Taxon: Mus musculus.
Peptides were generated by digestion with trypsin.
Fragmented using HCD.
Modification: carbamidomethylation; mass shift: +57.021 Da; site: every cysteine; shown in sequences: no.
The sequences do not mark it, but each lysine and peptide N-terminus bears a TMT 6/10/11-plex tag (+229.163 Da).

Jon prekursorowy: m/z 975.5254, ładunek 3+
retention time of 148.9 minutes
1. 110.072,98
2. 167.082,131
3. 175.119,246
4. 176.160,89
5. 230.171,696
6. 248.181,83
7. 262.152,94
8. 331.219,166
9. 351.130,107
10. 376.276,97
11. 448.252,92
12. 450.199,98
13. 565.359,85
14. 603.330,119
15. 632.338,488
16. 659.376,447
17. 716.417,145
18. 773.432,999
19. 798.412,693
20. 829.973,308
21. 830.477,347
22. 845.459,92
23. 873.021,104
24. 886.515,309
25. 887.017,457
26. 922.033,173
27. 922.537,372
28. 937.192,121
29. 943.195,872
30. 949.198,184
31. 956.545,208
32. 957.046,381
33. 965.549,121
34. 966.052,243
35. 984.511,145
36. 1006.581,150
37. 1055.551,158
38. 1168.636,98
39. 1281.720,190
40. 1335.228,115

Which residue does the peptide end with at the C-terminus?
The residue is arginine (R).

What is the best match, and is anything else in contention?
TSNALEKDLDLLASVPS[+79.9663]PSSVSR
Conf.: 99%

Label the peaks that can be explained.
175.119 y1; 230.171 whole tag; 262.152 y2; 331.219 b1; 448.252 y4; 603.330 b4; 632.338 y6; 659.376 b8++; 716.417 b5; 773.432 b10++; 798.412 y8-H3PO4; 829.973 b11++; 830.477 b11++ iso1; 845.459 b6; 886.515 b12++; 887.017 b12++ iso1; 922.033 b13++; 922.537 b13++ iso1; 956.545 b14-H2O++; 957.046 b14-H2O++ iso1; 965.549 b14++; 966.052 b14++ iso1; 984.511 y10-H3PO4; 1006.581 b15-NH3++; 1055.551 y11-H3PO4; 1168.636 y12-H3PO4; 1281.720 y13-H3PO4

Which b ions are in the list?
b1, b4, b5, b6, b8, b10, b11, b12, b13 and b14.

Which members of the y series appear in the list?
y1, y2, y4 and y6.

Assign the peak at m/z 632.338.
The ion observed at m/z 632.338 is y6. It represents the last 6 residues (PSSVSR), charge 1+.

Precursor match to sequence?
Calculated m/z 975.5176 implies an error of +8.0 ppm.